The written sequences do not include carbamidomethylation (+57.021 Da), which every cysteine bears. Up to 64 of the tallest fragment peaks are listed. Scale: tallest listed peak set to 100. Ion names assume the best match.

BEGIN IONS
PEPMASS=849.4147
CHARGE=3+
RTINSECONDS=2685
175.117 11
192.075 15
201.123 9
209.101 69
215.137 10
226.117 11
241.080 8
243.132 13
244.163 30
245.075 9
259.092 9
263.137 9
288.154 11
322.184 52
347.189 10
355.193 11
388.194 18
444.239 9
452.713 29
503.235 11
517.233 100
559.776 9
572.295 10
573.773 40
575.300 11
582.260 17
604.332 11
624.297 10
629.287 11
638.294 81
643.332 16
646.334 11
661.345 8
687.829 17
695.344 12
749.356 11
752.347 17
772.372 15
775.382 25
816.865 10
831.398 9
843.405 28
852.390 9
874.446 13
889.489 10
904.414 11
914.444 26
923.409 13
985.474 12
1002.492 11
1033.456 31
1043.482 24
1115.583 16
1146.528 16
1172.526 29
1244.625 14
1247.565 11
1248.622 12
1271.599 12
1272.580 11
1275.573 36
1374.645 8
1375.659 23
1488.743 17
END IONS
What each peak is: 244.163 y2; 444.239 y4; 572.295 y5; 643.332 y6; 772.372 y7; 843.405 y8; 914.444 y9; 1043.482 y10; 1172.526 y11; 1271.599 y12; 575.300 b5; 288.154 b5^2+; 646.334 b6; 775.382 b7; 388.194 b7^2+; 904.414 b8; 452.713 b8^2+; 1033.456 b9; 517.233 b9^2+; 1146.528 b10; 573.773 b10^2+; 1275.573 b11; 638.294 b11^2+; 1374.645 b12; 687.829 b12^2+; 752.347 b13^2+; 816.865 b14^2+; 852.390 b15^2+; 355.193 y3-18; 629.287 b11-18^2+; 209.101 internal HA; 215.137 internal EL-28; 243.132 internal EL
Peptide call: RPSPHAEEELEVEEAAEAQAEPK (confidence 0.90)
PTMs: none; Chemical formula: C107H168N30O42; Matched intensity: 66%; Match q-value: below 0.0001; Source protein: Microtubule-associated protein (MAP2, A0A6J2CJF9); Location: 1408-1430; Taxon: Zalophus californianus; Observed mass: 2545.222 Da

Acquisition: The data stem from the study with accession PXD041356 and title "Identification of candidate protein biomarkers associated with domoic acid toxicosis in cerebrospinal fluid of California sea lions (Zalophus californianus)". Sample origin: Zalophus californianus. Peptides were produced with trypsin as the protease. Spectra from Orbitrap Fusion Lumos.